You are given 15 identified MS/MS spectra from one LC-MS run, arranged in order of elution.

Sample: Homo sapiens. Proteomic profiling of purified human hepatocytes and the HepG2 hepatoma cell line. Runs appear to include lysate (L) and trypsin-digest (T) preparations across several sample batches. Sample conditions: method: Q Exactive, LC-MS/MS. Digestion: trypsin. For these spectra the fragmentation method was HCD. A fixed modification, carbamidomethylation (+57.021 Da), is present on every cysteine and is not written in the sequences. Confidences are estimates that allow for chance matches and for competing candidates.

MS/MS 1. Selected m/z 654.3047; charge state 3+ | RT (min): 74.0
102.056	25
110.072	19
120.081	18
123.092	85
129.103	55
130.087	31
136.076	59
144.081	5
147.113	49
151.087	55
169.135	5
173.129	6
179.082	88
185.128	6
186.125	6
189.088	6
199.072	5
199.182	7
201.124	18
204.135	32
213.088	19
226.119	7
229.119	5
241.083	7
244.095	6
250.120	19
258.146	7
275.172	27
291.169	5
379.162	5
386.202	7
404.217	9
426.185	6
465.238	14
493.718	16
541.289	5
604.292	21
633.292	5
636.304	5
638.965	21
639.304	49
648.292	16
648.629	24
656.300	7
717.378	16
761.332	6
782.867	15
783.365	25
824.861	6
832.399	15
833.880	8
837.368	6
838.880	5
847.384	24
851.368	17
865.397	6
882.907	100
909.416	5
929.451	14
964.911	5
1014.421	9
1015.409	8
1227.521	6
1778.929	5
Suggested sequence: (ac)-PGAENSRDYPDLAEEAGK
P(correct): 99%
Ions assigned: 147.113 -> y1+ +K | 204.135 -> y2+ +G | 275.172 -> y3+ +A | 404.217 -> y4+ +E | 604.292 -> y6+ +AE | 717.378 -> y7+ +L | 832.399 -> y8+ +D | 929.451 -> y9+ +P | 465.238 -> y9++ | 782.867 -> y14++ | 847.384 -> y15++ +E | 882.907 -> y16++ +A | 129.103 -> y1-H2O+ | 130.087 -> y1-NH3+ | 186.125 -> y2-H2O+ | 258.146 -> y3-NH3+ | 386.202 -> y4-H2O+ | 838.880 -> y15-NH3++ | 179.082 -> b2-H2O+ | 250.120 -> b3-H2O+ | 379.162 -> b4-H2O+ | 851.368 -> b8-H2O+ | 426.185 -> b8-H2O++ | 1014.421 -> b9-H2O+ | 1015.409 -> b9-NH3+ | 648.292 -> p-H2O+++ | 648.629 -> p-NH3+++ | 185.128 -> internal LA | 201.124 -> internal DL-CO | 213.088 -> internal PD | 229.119 -> internal DL | 244.095 -> internal EN | 102.056 -> imm. E | 136.076 -> imm. Y | 783.365 -> y14++ isotope

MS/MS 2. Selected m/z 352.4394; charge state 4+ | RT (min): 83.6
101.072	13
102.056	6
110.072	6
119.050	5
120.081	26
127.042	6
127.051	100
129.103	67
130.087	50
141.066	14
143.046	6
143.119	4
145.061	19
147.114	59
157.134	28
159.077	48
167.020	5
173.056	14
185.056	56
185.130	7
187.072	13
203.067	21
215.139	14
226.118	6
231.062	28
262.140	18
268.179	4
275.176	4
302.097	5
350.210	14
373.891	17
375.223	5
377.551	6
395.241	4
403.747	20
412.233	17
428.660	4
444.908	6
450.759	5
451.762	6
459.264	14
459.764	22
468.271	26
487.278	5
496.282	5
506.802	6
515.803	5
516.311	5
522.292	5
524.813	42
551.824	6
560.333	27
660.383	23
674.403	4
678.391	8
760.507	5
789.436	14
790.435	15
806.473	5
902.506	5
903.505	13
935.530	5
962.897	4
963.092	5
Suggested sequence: GDDALEKRFLDK
P(correct): 99%
Ions assigned: 147.114 -> y1+ +K | 262.140 -> y2+ +D | 375.223 -> y3+ +L | 522.292 -> y4+ +F | 678.391 -> y5+ +R | 403.747 -> y6++ +K | 935.530 -> y7+ +E | 468.271 -> y7++ | 524.813 -> y8++ +L | 350.210 -> y8+++ | 560.333 -> y9++ +A | 373.891 -> y9+++ | 412.233 -> y10+++ +D | 173.056 -> b2+ +GD | 129.103 -> y1-H2O+ | 130.087 -> y1-NH3+ | 660.383 -> y5-H2O+ | 395.241 -> y6-NH3++ | 459.264 -> y7-H2O++ | 459.764 -> y7-NH3++ | 515.803 -> y8-H2O++ | 551.824 -> y9-NH3++ | 145.061 -> a2+ | 157.134 -> internal AL-CO | 159.077 -> internal DA-CO | 185.130 -> internal AL | 187.072 -> internal DA | 203.067 -> internal DD-CO | 231.062 -> internal DD | 302.097 -> internal DDA | 102.056 -> imm. E | 120.081 -> imm. F

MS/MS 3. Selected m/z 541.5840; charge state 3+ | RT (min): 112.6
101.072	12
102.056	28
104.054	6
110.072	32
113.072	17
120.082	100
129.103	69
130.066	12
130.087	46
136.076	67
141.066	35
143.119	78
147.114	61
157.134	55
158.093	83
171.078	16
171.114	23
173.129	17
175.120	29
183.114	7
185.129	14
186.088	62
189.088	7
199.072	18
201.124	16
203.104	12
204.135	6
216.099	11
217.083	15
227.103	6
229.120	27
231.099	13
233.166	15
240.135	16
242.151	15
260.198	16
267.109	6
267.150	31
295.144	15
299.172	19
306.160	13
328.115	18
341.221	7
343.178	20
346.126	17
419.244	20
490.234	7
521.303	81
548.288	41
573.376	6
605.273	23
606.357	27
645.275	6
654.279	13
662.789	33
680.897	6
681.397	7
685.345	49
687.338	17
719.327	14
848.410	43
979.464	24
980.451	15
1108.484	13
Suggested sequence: NAIN(deam)TEMYHEIMR
P(correct): 99%
Ions assigned: 175.120 -> y1+ +R | 306.160 -> y2+ +M | 419.244 -> y3+ +I | 548.288 -> y4+ +E | 685.345 -> y5+ +H | 343.178 -> y5++ | 848.410 -> y6+ +Y | 490.234 -> y7++ +M | 1108.484 -> y8+ +E | 605.273 -> y9++ +T | 662.789 -> y10++ +N(deam) | 719.327 -> y11++ +I | 186.088 -> b2+ +NA | 299.172 -> b3+ +I | 654.279 -> y10-NH3++ | 158.093 -> a2+ | 328.115 -> internal N(deam)TE-H2O | 346.126 -> internal N(deam)TE | 102.056 -> imm. E | 104.054 -> imm. M | 110.072 -> imm. H | 136.076 -> imm. Y

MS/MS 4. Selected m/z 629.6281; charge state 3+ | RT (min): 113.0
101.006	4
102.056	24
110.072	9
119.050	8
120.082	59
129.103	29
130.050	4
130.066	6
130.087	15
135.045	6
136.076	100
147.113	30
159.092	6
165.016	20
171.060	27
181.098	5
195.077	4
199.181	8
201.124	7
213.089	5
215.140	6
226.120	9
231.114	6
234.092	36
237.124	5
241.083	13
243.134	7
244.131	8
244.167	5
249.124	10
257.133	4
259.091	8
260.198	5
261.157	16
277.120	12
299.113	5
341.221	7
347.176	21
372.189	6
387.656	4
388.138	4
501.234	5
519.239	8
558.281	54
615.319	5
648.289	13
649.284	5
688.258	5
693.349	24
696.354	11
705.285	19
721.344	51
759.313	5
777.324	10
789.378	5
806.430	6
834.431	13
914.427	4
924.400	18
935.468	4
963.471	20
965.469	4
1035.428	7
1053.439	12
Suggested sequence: RTWNYLEFEEEENK
P(correct): 99%
Ions assigned: 147.113 -> y1+ +K | 261.157 -> y2+ +N | 519.239 -> y4+ +EE | 648.289 -> y5+ +E | 777.324 -> y6+ +E | 924.400 -> y7+ +F | 1053.439 -> y8+ +E | 558.281 -> b4+ | 721.344 -> b5+ +Y | 834.431 -> b6+ +L | 963.471 -> b7+ +E | 129.103 -> y1-H2O+ | 130.087 -> y1-NH3+ | 244.131 -> y2-NH3+ | 372.189 -> y3-H2O+ | 501.234 -> y4-H2O+ | 759.313 -> y6-H2O+ | 1035.428 -> y8-H2O+ | 693.349 -> a5+ | 806.430 -> a6+ | 215.140 -> internal LE-CO | 243.134 -> internal LE | 249.124 -> internal EF-CO | 277.120 -> internal EF | 388.138 -> internal EEE | 102.056 -> imm. E | 120.082 -> imm. F | 136.076 -> imm. Y | 159.092 -> imm. W

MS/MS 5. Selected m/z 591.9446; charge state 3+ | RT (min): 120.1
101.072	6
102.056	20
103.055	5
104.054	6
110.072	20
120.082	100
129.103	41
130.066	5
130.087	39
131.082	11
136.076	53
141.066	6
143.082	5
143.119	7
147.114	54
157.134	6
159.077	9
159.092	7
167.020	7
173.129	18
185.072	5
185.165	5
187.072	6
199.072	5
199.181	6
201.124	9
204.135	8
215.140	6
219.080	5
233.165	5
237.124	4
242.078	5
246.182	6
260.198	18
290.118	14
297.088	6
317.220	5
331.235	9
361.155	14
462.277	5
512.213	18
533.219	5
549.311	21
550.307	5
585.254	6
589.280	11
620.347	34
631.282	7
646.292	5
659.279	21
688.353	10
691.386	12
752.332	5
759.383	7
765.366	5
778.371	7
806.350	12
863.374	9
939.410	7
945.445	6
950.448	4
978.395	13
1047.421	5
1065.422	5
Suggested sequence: EN(deam)ERFFGDSAASMAIK
P(correct): 99%
Ions assigned: 147.114 -> y1+ +K | 260.198 -> y2+ +I | 331.235 -> y3+ +A | 462.277 -> y4+ +M | 549.311 -> y5+ +S | 620.347 -> y6+ +A | 691.386 -> y7+ +A | 129.103 -> y1-H2O+ | 130.087 -> y1-NH3+ | 512.213 -> b4-H2O+ | 659.279 -> b5-H2O+ | 806.350 -> b6-H2O+ | 863.374 -> b7-H2O+ | 978.395 -> b8-H2O+ | 1065.422 -> b9-H2O+ | 533.219 -> b9-H2O++ | 102.056 -> a1+ | 131.082 -> internal SA-CO | 141.066 -> internal SA-H2O | 143.082 -> internal AA | 159.077 -> internal SA | 219.080 -> internal SM | 290.118 -> internal ASM | 361.155 -> internal AASM | 104.054 -> imm. M | 120.082 -> imm. F

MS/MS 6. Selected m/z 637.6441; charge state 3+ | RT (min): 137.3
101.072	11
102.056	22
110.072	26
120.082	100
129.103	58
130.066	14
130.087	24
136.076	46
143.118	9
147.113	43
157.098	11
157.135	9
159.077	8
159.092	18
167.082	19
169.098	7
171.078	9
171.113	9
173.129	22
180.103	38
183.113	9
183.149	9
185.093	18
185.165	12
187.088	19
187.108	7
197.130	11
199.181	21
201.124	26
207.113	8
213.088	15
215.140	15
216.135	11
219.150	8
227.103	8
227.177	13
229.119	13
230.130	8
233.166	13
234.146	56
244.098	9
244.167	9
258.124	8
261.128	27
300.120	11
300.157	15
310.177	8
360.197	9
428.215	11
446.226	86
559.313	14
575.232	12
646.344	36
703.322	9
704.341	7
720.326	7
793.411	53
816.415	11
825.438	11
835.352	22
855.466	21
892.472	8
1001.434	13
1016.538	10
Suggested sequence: IM(ox)VGSTDDPSVFSLPDSK
P(correct): 99%
Ions assigned: 147.113 -> y1+ +K | 234.146 -> y2+ +S | 446.226 -> y4+ +PD | 559.313 -> y5+ +L | 646.344 -> y6+ +S | 793.411 -> y7+ +F | 704.341 -> y13++ | 261.128 -> b2+ +IM(ox) | 360.197 -> b3+ +V | 720.326 -> b7+ | 835.352 -> b8+ +D | 129.103 -> y1-H2O+ | 130.087 -> y1-NH3+ | 216.135 -> y2-H2O+ | 428.215 -> y4-H2O+ | 197.130 -> b2-CH4SO+ | 1001.434 -> b10-H2O+ | 157.098 -> internal VG | 167.082 -> internal PS-H2O | 169.098 -> internal SV-H2O | 173.129 -> internal SL-CO | 183.113 -> internal SL-H2O | 185.093 -> internal PS | 187.108 -> internal SV | 201.124 -> internal SL | 213.088 -> internal DP | 300.120 -> internal DPS | 120.082 -> imm. F

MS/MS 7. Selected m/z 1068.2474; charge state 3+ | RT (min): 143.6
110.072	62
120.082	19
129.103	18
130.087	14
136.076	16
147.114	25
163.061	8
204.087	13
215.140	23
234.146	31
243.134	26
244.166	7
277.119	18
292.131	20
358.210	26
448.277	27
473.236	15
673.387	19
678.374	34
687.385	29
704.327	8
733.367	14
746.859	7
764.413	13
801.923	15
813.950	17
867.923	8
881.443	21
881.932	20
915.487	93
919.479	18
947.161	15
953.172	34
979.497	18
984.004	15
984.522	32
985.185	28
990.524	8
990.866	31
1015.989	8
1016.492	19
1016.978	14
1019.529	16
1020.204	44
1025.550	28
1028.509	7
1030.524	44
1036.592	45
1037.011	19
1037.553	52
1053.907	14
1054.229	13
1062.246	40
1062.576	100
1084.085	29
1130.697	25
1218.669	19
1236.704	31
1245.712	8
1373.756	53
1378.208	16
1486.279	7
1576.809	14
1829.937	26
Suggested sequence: VPREQIVVDLSHPGVSEDDQVSRLVTISK
P(correct): 90%
Ions assigned: 147.114 -> y1+ +K | 234.146 -> y2+ +S | 448.277 -> y4+ +TI | 1130.697 -> y10+ | 1245.712 -> y11+ +D | 1576.809 -> y14+ +SED | 1829.937 -> y17+ +PGV | 915.487 -> y17++ | 984.004 -> y18++ +H | 1084.085 -> y20++ +LS | 1036.592 -> b9+ | 1236.704 -> b11+ +LS | 1373.756 -> b12+ +H | 687.385 -> b12++ | 764.413 -> b14++ +PG | 813.950 -> b15++ +V | 979.497 -> b18++ +SED | 1037.011 -> b19++ +D | 1378.208 -> b25++ | 129.103 -> y1-H2O+ | 130.087 -> y1-NH3+ | 1218.669 -> b11-H2O+ | 678.374 -> b12-H2O++ | 1028.509 -> b19-NH3++ | 1062.246 -> p-H2O+++ | 1062.576 -> p-NH3+++ | 215.140 -> internal TI | 110.072 -> imm. H

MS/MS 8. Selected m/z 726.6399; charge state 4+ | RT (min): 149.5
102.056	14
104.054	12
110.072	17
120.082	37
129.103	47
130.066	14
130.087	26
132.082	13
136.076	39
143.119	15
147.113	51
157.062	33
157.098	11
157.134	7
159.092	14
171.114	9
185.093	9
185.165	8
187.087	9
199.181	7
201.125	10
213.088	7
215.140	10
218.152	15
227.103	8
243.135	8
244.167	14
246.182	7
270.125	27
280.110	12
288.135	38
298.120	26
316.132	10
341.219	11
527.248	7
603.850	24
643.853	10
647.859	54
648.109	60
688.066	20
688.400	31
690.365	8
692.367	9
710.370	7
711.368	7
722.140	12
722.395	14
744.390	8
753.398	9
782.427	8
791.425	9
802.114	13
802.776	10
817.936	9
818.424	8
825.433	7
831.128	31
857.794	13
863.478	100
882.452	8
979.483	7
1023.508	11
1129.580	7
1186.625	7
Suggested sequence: EWPSNLDLRKELSEPSSTRIYAIAK
P(correct): 90%
Ions assigned: 147.113 -> y1+ +K | 218.152 -> y2+ +A | 603.850 -> y11++ | 688.066 -> y18+++ | 802.114 -> y21+++ +NLD | 831.128 -> y22+++ +S | 863.478 -> y23+++ +P | 647.859 -> y23++++ | 316.132 -> b2+ +EW | 129.103 -> y1-H2O+ | 130.087 -> y1-NH3+ | 201.125 -> y2-NH3+ | 298.120 -> b2-H2O+ | 102.056 -> a1+ | 288.135 -> a2+ | 722.140 -> p-H2O++++ | 527.248 -> internal PSNLD | 136.076 -> imm. Y | 159.092 -> imm. W | 648.109 -> y23++++ isotope | 688.400 -> y18+++ isotope | 722.395 -> p-H2O++++ isotope

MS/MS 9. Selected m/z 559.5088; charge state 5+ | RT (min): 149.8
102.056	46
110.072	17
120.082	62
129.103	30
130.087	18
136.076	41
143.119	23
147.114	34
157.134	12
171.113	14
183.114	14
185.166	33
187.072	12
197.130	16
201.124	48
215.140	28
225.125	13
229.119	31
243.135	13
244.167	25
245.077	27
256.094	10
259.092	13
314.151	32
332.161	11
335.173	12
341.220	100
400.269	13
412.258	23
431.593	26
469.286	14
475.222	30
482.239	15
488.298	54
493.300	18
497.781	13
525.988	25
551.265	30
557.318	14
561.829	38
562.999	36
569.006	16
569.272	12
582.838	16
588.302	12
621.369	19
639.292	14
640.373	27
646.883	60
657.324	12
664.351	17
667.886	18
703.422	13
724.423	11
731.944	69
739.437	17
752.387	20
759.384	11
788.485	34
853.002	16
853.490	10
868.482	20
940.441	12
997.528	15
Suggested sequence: PTFELSADEVELGLGIHGEAGVRRIK
P(correct): 90%
Ions assigned: 147.114 -> y1+ +K | 400.269 -> y7++ | 493.300 -> y9++ +GE | 561.829 -> y10++ +H | 646.883 -> y12++ +GI | 431.593 -> y12+++ | 703.422 -> y13++ +L | 469.286 -> y13+++ | 731.944 -> y14++ +G | 488.298 -> y14+++ | 788.485 -> y15++ +L | 525.988 -> y15+++ | 853.002 -> y16++ +E | 569.006 -> y16+++ | 475.222 -> b4+ | 588.302 -> b5+ +L | 129.103 -> y1-H2O+ | 130.087 -> y1-NH3+ | 657.324 -> b6-H2O+ | 171.113 -> a2+ | 341.220 -> internal LGLG | 102.056 -> imm. E | 110.072 -> imm. H | 120.082 -> imm. F

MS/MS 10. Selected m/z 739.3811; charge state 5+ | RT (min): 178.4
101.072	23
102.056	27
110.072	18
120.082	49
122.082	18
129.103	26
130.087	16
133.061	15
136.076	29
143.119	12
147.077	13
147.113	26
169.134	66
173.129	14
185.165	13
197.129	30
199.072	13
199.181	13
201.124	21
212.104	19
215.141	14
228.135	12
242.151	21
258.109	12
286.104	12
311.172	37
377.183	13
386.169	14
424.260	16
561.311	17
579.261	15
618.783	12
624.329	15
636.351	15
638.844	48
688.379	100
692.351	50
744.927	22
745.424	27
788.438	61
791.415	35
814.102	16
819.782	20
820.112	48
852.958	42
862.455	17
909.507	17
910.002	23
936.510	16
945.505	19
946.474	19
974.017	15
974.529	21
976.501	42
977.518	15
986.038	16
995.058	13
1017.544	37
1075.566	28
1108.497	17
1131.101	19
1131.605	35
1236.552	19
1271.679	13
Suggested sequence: SSEPEHQEALQPVNLSELESIVTERPQFSRQK
P(correct): 90%
Ions assigned: 147.113 -> y1+ +K | 638.844 -> y10++ | 688.379 -> y11++ +V | 744.927 -> y12++ +I | 788.438 -> y13++ +S | 852.958 -> y14++ +E | 909.507 -> y15++ +L | 974.017 -> y16++ +E | 1017.544 -> y17++ +S | 1131.101 -> y19++ +NL | 819.782 -> y21+++ +PV | 862.455 -> y22+++ +Q | 1108.497 -> b10+ | 1236.552 -> b11+ +Q | 618.783 -> b11++ | 129.103 -> y1-H2O+ | 130.087 -> y1-NH3+ | 286.104 -> b3-H2O+ | 147.077 -> a2+ | 311.172 -> internal PVN | 424.260 -> internal PVNL | 101.072 -> imm. Q | 102.056 -> imm. E | 110.072 -> imm. H | 120.082 -> imm. F | 745.424 -> y12++ isotope | 820.112 -> y21+++ isotope | 910.002 -> y15++ isotope | 1131.605 -> y19++ isotope

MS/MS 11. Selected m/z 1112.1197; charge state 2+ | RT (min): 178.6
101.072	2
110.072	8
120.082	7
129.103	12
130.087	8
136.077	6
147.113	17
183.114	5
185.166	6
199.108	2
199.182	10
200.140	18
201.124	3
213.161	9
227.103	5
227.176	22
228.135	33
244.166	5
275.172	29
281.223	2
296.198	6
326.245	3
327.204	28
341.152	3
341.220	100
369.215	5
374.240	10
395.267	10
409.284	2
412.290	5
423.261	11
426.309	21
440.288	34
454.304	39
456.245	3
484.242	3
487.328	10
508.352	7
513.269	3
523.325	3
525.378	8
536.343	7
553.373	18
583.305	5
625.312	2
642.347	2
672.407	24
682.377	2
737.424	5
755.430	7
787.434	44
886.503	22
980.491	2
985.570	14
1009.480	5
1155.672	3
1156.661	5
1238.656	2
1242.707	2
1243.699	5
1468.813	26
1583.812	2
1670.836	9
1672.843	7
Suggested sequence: ILNLVSDPESGIVVN(deam)GQLVGAK
P(correct): 99%
Ions assigned: 147.113 -> y1+ +K | 275.172 -> y3+ +GA | 374.240 -> y4+ +V | 487.328 -> y5+ +L | 672.407 -> y7+ +GQ | 787.434 -> y8+ +N(deam) | 886.503 -> y9+ +V | 985.570 -> y10+ +V | 1155.672 -> y12+ +GI | 1242.707 -> y13+ +S | 1468.813 -> y15+ +PE | 227.176 -> b2+ +IL | 341.220 -> b3+ +N | 454.304 -> b4+ +L | 553.373 -> b5+ +V | 755.430 -> b7+ +SD | 1238.656 -> b12+ | 129.103 -> y1-H2O+ | 130.087 -> y1-NH3+ | 200.140 -> y2-H2O+ | 201.124 -> y2-NH3+ | 536.343 -> b5-NH3+ | 737.424 -> b7-H2O+ | 199.182 -> a2+ | 426.309 -> a4+ | 525.378 -> a5+ | 185.166 -> internal LV-CO | 199.108 -> internal PE-CO | 213.161 -> internal LV | 227.103 -> internal PE | 228.135 -> internal LN | 327.204 -> internal NLV | 440.288 -> internal LNLV | 484.242 -> internal PESGI | 101.072 -> imm. Q

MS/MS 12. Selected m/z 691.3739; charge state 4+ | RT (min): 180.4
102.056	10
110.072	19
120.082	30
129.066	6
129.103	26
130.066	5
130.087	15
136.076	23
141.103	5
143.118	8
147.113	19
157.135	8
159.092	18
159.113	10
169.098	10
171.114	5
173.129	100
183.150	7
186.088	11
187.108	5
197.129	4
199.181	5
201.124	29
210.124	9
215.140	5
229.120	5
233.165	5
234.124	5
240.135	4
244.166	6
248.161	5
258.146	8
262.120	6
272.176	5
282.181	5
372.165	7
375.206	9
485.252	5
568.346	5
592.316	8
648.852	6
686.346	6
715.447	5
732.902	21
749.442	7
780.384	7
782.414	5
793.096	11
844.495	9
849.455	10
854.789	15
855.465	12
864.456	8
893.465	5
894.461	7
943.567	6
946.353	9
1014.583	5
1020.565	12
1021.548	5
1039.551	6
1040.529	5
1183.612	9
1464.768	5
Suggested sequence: SLGQWLQEEKVPAIYGVDTRMLTK
P(correct): 99%
Ions assigned: 147.113 -> y1+ +K | 248.161 -> y2+ +T | 749.442 -> y6+ | 864.456 -> y7+ +D | 1020.565 -> y9+ +GV | 1183.612 -> y10+ +Y | 592.316 -> y10++ | 648.852 -> y11++ +I | 1464.768 -> y13+ +PA | 732.902 -> y13++ | 1039.551 -> y18++ | 793.096 -> y20+++ +WL | 854.789 -> y22+++ +GQ | 201.124 -> b2+ +SL | 258.146 -> b3+ +G | 129.103 -> y1-H2O+ | 130.087 -> y1-NH3+ | 240.135 -> b3-H2O+ | 173.129 -> a2+ | 141.103 -> internal PA-CO | 143.118 -> internal LG-CO | 169.098 -> internal PA | 171.114 -> internal LG | 186.088 -> internal GQ | 197.129 -> internal VP | 215.140 -> internal LT | 282.181 -> internal PAI | 372.165 -> internal GQW | 485.252 -> internal LGQW | 102.056 -> imm. E | 136.076 -> imm. Y | 159.092 -> imm. W

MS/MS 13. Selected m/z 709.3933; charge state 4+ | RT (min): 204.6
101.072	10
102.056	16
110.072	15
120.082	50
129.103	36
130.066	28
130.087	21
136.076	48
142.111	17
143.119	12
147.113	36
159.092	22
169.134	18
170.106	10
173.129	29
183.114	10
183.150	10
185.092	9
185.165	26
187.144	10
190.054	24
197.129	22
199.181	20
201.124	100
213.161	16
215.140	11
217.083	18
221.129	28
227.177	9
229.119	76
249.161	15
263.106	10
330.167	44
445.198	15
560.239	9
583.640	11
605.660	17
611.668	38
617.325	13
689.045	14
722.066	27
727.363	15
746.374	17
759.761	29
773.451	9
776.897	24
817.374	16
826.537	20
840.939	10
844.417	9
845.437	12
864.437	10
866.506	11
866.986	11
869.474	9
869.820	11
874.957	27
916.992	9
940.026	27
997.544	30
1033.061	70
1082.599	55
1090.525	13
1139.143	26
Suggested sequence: VETDIIVADFSSGREIYLPIREALK
P(correct): 90%
Ions assigned: 147.113 -> y1+ +K | 940.026 -> y16++ | 997.544 -> y17++ +D | 1033.061 -> y18++ +A | 689.045 -> y18+++ | 1082.599 -> y19++ +V | 722.066 -> y19+++ | 1139.143 -> y20++ +I | 759.761 -> y20+++ | 869.474 -> y23+++ +TDI | 229.119 -> b2+ +VE | 330.167 -> b3+ +T | 445.198 -> b4+ +D | 129.103 -> y1-H2O+ | 130.087 -> y1-NH3+ | 201.124 -> a2+ | 185.165 -> internal IV-CO | 199.181 -> internal II-CO | 213.161 -> internal IV | 217.083 -> internal TD | 227.177 -> internal II | 263.106 -> internal DF | 102.056 -> imm. E | 120.082 -> imm. F | 136.076 -> imm. Y

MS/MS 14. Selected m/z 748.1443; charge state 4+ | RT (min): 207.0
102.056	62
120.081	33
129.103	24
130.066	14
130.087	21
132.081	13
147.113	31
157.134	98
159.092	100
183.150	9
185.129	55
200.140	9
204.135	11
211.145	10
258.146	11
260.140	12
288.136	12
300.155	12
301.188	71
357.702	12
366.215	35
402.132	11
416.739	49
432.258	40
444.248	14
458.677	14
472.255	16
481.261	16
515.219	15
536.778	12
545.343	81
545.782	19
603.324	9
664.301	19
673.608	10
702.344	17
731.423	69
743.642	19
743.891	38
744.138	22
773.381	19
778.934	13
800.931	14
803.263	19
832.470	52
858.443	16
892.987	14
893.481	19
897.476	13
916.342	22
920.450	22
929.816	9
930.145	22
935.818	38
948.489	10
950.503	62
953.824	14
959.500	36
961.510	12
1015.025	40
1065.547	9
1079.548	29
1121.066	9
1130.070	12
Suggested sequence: LADSLRLQQLFRDVEDEETWIREK
P(correct): 99%
Ions assigned: 147.113 -> y1+ +K | 432.258 -> y3+ +RE | 545.343 -> y4+ +I | 731.423 -> y5+ +W | 366.215 -> y5++ | 832.470 -> y6+ +T | 416.739 -> y6++ | 961.510 -> y7+ +E | 481.261 -> y7++ | 545.782 -> y8++ +E | 897.476 -> y21+++ | 935.818 -> y22+++ +D | 959.500 -> y23+++ +A | 185.129 -> b2+ +LA | 300.155 -> b3+ +D | 778.934 -> b13++ | 892.987 -> b15++ +VE | 950.503 -> b16++ +D | 1015.025 -> b17++ +E | 1079.548 -> b18++ +E | 1130.070 -> b19++ +T | 948.489 -> b23+++ | 129.103 -> y1-H2O+ | 130.087 -> y1-NH3+ | 258.146 -> y2-H2O+ | 357.702 -> y5-NH3++ | 472.255 -> y7-H2O++ | 536.778 -> y8-H2O++ | 1121.066 -> b19-H2O++ | 157.134 -> a2+ | 743.642 -> p-H2O++++ | 743.891 -> p-NH3++++ | 260.140 -> internal TW-CO | 288.136 -> internal TW | 102.056 -> imm. E | 120.081 -> imm. F | 159.092 -> imm. W | 744.138 -> p-NH3++++ isotope | 893.481 -> b15++ isotope

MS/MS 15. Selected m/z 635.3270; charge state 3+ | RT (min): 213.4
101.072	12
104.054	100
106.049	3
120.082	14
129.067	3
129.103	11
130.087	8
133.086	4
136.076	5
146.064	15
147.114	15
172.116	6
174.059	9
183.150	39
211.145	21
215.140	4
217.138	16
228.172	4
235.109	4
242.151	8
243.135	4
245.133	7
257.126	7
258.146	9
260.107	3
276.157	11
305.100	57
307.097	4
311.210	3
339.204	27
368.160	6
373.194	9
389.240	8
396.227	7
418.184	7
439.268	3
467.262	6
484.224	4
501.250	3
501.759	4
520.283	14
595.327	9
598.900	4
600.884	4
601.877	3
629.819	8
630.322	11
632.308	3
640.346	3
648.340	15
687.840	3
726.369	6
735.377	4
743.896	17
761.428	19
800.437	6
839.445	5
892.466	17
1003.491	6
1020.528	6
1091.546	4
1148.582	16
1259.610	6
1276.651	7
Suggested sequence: (ac)-MMLPLQGAQMLQMLEK
P(correct): 99%
Ions assigned: 147.114 -> y1+ +K | 276.157 -> y2+ +E | 389.240 -> y3+ +L | 520.283 -> y4+ +M | 648.340 -> y5+ +Q | 761.428 -> y6+ +L | 892.466 -> y7+ +M | 1020.528 -> y8+ +Q | 1148.582 -> y10+ +GA | 1276.651 -> y11+ +Q | 743.896 -> y13++ +PL | 800.437 -> y14++ +L | 174.059 -> b1+ +(ac)-M | 305.100 -> b2+ +M | 418.184 -> b3+ +L | 129.103 -> y1-H2O+ | 130.087 -> y1-NH3+ | 258.146 -> y2-H2O+ | 1003.491 -> y8-NH3+ | 501.759 -> y8-H2O++ | 1259.610 -> y11-NH3+ | 629.819 -> y11-H2O++ | 735.377 -> y13-NH3++ | 146.064 -> a1+ | 129.067 -> internal GA | 183.150 -> internal LP-CO | 211.145 -> internal LP | 215.140 -> internal LE-CO | 217.138 -> internal ML-CO | 242.151 -> internal LQ | 243.135 -> internal LE | 245.133 -> internal ML | 257.126 -> internal QGA | 260.107 -> internal QM | 339.204 -> internal PLQ | 373.194 -> internal QML | 396.227 -> internal PLQG | 467.262 -> internal PLQGA | 501.250 -> internal QMLQ | 101.072 -> imm. Q | 104.054 -> imm. M | 630.322 -> y11-H2O++ isotope